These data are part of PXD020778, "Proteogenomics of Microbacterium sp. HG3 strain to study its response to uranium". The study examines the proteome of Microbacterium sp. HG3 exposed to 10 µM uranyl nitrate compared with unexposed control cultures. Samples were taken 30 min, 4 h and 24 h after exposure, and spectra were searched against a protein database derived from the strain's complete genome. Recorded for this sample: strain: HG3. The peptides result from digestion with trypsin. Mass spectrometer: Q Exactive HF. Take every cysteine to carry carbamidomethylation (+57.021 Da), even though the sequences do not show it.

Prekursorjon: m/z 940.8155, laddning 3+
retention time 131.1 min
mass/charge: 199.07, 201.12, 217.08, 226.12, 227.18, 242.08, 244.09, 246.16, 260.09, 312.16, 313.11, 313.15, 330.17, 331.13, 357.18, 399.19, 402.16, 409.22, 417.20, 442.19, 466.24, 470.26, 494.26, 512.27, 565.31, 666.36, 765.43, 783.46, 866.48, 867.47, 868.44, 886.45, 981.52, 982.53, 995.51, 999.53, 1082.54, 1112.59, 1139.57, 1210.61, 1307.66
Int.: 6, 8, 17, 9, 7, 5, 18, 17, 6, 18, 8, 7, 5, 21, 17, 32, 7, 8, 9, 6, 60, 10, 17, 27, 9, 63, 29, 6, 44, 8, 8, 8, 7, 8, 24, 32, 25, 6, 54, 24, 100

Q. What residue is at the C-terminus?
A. Arginine (R)

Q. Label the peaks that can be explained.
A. y13 1307.66, y6 666.36, y4 466.24, y11 1139.57, y8 866.48, b4-H2O 399.19, b9 999.53, y7 765.43, b5-H2O 512.27, y10 1082.54, y12 1210.61, y9 995.51, internal-AGSD 331.13, b3-H2O 312.16, internal-DQ 244.09, internal-LDQ 357.18, y2 246.16, b2 217.08, internal-LLDQ 470.26, y5 565.31, b4 417.20, internal-PAG 226.12, b8-H2O 868.44, b8 886.45, y3 409.22, b9-NH3 982.53, internal-LS 201.12, internal-LL 227.18, internal-PAGS 313.15, b9-H2O 981.52, internal-GSD 260.09, internal-PAGSE 442.19, b2-H2O 199.07, internal-GSD-H2O 242.08, b3 330.17

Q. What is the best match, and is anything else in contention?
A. DTLSLLDQLIAGSDAPAGSETVTVGYAR
Estimated probability: 0.99
Next best: none

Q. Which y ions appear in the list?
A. y2, y3, y4, y5, y6, y7, y8, y9, y10, y11, y12 and y13.